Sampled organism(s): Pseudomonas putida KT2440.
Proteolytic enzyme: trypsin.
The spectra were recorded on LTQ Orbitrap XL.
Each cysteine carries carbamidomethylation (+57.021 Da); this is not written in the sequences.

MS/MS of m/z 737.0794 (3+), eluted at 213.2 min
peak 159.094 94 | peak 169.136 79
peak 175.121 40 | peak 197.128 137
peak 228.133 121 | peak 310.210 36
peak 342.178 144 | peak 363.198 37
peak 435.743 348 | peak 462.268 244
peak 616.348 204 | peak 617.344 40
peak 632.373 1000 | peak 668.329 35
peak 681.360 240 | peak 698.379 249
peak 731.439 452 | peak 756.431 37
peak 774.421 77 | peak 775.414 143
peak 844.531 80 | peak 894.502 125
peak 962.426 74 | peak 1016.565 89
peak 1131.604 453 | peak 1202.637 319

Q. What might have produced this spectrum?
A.
1. LNNISGVPVLAN[Deamidated]GDLVGIVTSR (confidence 98%)

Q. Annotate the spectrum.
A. 175.12: y1 | 197.13: internal-VP | 228.13: b2 | 310.21: internal-PVL | 342.18: b3 | 363.20: y3 | 462.27: y4 | 632.37: y6 | 681.36: b7-NH3 | 698.38: b7 | 731.44: y7 | 756.43: y15^2 | 844.53: y8 | 894.50: b9 | 1016.57: y10 | 1131.60: y11 | 1202.64: y12